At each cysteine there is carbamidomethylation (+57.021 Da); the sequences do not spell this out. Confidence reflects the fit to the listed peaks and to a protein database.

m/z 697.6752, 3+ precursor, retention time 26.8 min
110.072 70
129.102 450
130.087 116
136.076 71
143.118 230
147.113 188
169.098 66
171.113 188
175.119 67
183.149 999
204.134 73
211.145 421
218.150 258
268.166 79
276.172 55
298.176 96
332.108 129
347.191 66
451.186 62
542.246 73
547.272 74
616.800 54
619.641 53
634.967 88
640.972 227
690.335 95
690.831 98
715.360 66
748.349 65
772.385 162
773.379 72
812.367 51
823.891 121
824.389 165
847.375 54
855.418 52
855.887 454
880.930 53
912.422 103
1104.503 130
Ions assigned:
mz,ion
129.102,y1-H2O
130.087,y1-NH3
143.118,a2
147.113,y1
171.113,b2
218.150,y2
268.166,b3
298.176,internal-PLS
332.108,internal-SED
347.191,y3
542.246,internal-PLSED
547.272,y5
616.800,y12++
640.972,y18+++
690.335,y13++
690.831,y13++ isotope
715.360,y7
772.385,y8
812.367,y15++
823.891,y16-CH4SO++
824.389,y16-CH4SO++ isotope
847.375,y16-NH3++
855.418,y9-CH4SO
855.887,y16++
912.422,y17++
1104.503,y11
Possible sequences:
* VAPLSEDFKGQM[Oxidation]GPAAEEAK [0.99]
Theoretical neutral mass: 2089.9990 Da; Error: +2.3 ppm; Share of listed intensity explained: 63%; Backbone bonds with an ion: 13 of 19; Residues the ladder does not order: V1-A2, E6-D7, G10-M12, P14-A15, A16-E17

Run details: The sample was sourced from Salmo salar. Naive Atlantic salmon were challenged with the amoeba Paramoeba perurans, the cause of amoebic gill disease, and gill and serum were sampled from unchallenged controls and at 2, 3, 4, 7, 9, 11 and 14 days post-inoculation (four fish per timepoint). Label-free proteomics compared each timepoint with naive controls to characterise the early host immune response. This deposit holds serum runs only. Sample conditions: material: blood serum. The digestion used trypsin. Measured on Q Exactive (HCD).